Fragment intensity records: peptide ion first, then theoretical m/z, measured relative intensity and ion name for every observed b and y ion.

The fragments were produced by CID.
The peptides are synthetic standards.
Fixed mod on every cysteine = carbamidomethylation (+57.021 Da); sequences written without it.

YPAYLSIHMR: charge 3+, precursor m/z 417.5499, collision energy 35
(153.583 1) y2^2 / (175.119 3) y1 / (222.113 5) y3^2 / (261.123 11) b2 / (278.655 2) y4^2 / (322.171 5) y5^2 / (332.160 5) b3 / (378.713 26) y6^2 / (443.218 13) y3 / (460.245 15) y7^2 /
(473.245 5) b8^2 / (495.224 2) b4 / (495.763 100) y8^2 / (544.289 64) y9^2 / (556.302 2) y4 / (608.308 1) b5 / (643.334 7) y5 / (695.340 1) b6 / (756.419 10) y6 / (808.424 1) b7 /
(919.482 1) y7 / (945.483 1) b8 / (990.519 1) y8

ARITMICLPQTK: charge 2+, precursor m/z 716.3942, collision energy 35
(228.146 2) b2 / (248.160 8) y2 / (341.230 2) b3 / (343.705 1) b6^2 / (376.219 1) y3 / (423.720 2) b7^2 / (430.239 1) y7^2 / (442.277 2) b4 / (473.272 50) y4 / (480.262 2) b8^2 /
(495.759 1) y8^2 / (528.788 1) b9^2 / (546.283 1) y9^2 / (573.318 7) b5 / (586.356 8) y5 / (592.818 1) b10^2 / (602.825 1) y10^2 / (643.341 4) b11^2 / (686.402 25) b6 / (746.387 13) y6 /
(846.432 18) b7 / (859.471 8) y7 / (959.516 100) b8 / (990.511 4) y8 / (1056.569 3) b9 / (1091.559 4) y9 / (1184.628 23) b10 / (1204.643 6) y10 / (1285.676 9) b11

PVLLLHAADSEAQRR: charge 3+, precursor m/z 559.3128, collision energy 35
(166.114 1) y2^2 / (175.119 1) y1 / (197.128 6) b2 / (230.143 1) y3^2 / (265.662 1) y4^2 / (310.213 8) b3 / (330.183 1) y5^2 / (331.220 1) y2 / (337.223 3) b6^2 / (373.699 13) y6^2 /
(408.261 1) b8^2 / (423.297 5) b4 / (431.212 1) y7^2 / (459.279 1) y3 / (465.774 1) b9^2 / (466.731 2) y8^2 / (502.249 7) y9^2 / (509.290 1) b10^2 / (530.316 2) y4 / (536.381 5) b5 /
(570.779 23) y10^2 / (609.330 2) b12^2 / (627.321 19) y11^2 / (659.358 1) y5 / (673.359 3) b13^2 / (673.440 3) b6 / (683.863 35) y12^2 / (740.405 100) y13^2 / (744.477 2) b7 / (746.390 5) y6 /
(751.410 3) b14^2 / (789.939 7) y14^2 / (815.514 1) b8 / (861.417 1) y7 / (930.541 4) b9 / (932.454 1) y8 / (1003.492 1) y9 / (1017.573 1) b10 / (1140.550 1) y10 / (1146.615 1) b11 /
(1253.635 1) y11 / (1345.711 1) b13

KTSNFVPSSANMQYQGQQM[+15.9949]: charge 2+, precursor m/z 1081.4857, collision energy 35
(317.182 1) b3 / (422.170 1) y3 / (431.225 2) b4 / (479.192 4) y4 / (510.261 1) b10^2 / (567.283 1) b11^2 / (578.293 3) b5 / (607.250 4) y5 / (677.362 71) b6 / (770.314 10) y6 /
(774.414 2) b7 / (778.364 1) b14^2 / (842.393 1) b15^2 / (861.446 4) b8 / (898.372 6) y7 / (934.933 1) b17^2 / (948.479 5) b9 / (1019.516 9) b10 / (1029.413 5) y8 / (1133.559 5) b11 /
(1143.456 6) y9 / (1214.493 3) y10 / (1264.599 8) b12 / (1301.525 3) y11 / (1388.557 1) y12 / (1392.658 11) b13 / (1485.610 100) y13 / (1555.721 7) b14 / (1584.678 5) y14 / (1683.780 7) b15 /
(1731.746 1) y15 / (1740.801 1) b16 / (1845.789 1) y16 / (1868.860 4) b17 / (1932.822 1) y17 / (1996.918 1) b18

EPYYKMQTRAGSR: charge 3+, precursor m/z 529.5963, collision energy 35
(175.119 3) y1 / (227.103 1) b2 / (262.151 1) y2 / (273.659 2) y5^2 / (319.172 2) y3 / (324.183 7) y6^2 / (341.166 1) b5^2 / (388.212 32) y7^2 / (390.166 9) b3 / (390.210 9) y4 /
(406.686 1) b6^2 / (453.732 70) y8^2 / (517.780 91) y9^2 / (521.239 1) b8^2 / (553.229 1) b4 / (599.290 47) b9^2 / (599.311 47) y10^2 / (634.808 1) b10^2 / (647.358 1) y6 / (663.319 6) b11^2 /
(680.843 100) y11^2 / (681.324 100) b5 / (706.835 5) b12^2 / (729.370 1) y12^2 / (775.417 1) y7 / (812.365 1) b6 / (940.423 1) b7 / (1041.471 1) b8

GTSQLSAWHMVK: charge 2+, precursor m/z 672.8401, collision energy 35
(246.108 4) b3 / (246.181 4) y2 / (374.167 2) b4 / (377.222 15) y3 / (386.202 2) y6^2 / (486.260 4) y8^2 / (487.251 9) b5 / (514.281 32) y4 / (550.253 7) b10^2 / (550.289 7) y9^2 /
(574.283 5) b6 / (593.805 34) y10^2 / (599.787 7) b11^2 / (644.329 9) y11^2 / (645.320 33) b7 / (700.360 27) y5 / (771.397 28) y6 / (831.400 7) b8 / (858.429 100) y7 / (968.458 18) b9 /
(971.513 38) y8 / (1099.499 14) b10 / (1099.572 14) y9 / (1186.604 4) y10 / (1198.567 30) b11

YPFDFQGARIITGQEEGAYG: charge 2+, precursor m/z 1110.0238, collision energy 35
(310.140 1) y3 / (367.161 1) y4 / (408.192 3) b3 / (496.204 5) y5 / (523.219 18) b4 / (598.298 1) b10^2 / (625.246 8) y6 / (647.325 1) y12^2 / (654.840 1) b11^2 / (670.287 5) b5 /
(705.364 1) b12^2 / (711.355 1) y14^2 / (753.305 5) y7 / (775.384 1) y15^2 / (798.346 24) b6 / (810.326 10) y8 / (848.918 4) y16^2 / (855.367 5) b7 / (862.426 13) b15^2 / (906.432 3) y17^2 /
(911.374 39) y9 / (926.404 28) b8 / (926.947 28) b16^2 / (955.458 23) b17^2 / (990.976 94) b18^2 / (1024.458 14) y10 / (1028.492 12) y19^2 / (1072.508 87) b19^2 / (1082.505 20) b9 / (1137.542 3) y11 /
(1195.589 26) b10 / (1293.643 17) y12 / (1308.674 100) b11 / (1364.680 7) y13 / (1409.721 37) b12 / (1421.702 30) y14 / (1466.743 10) b13 / (1549.760 10) y15 / (1594.801 23) b14 / (1696.829 19) y16 /
(1723.844 14) b15 / (1811.856 5) y17 / (1852.886 3) b16 / (1909.908 1) b17 / (1958.924 3) y18 / (1980.945 1) b18

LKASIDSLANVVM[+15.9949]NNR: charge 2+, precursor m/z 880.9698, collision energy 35
(289.162 2) y2 / (313.223 3) b3 / (400.255 5) b4 / (403.205 8) y3 / (450.263 1) b9^2 / (467.232 1) y8^2 / (507.285 2) b10^2 / (513.340 10) b5 / (523.774 1) y9^2 / (550.240 31) y4 /
(567.290 3) y10^2 / (606.353 1) b12^2 / (624.804 1) y11^2 / (628.366 37) b6 / (649.309 46) y5 / (681.346 3) y12^2 / (715.398 13) b7 / (736.893 3) b14^2 / (748.377 19) y6 / (760.380 4) y14^2 /
(824.428 17) y15^2 / (828.483 43) b8 / (862.420 100) y7 / (899.520 25) b9 / (933.457 70) y8 / (1013.563 10) b10 / (1046.541 22) y9 / (1112.631 37) b11 / (1133.573 73) y10 / (1211.699 31) b12 /
(1248.600 51) y11 / (1358.735 9) b13 / (1361.684 12) y12 / (1448.716 21) y13 / (1472.778 5) b14 / (1519.753 29) y14 / (1586.821 5) b15 / (1647.848 1) y15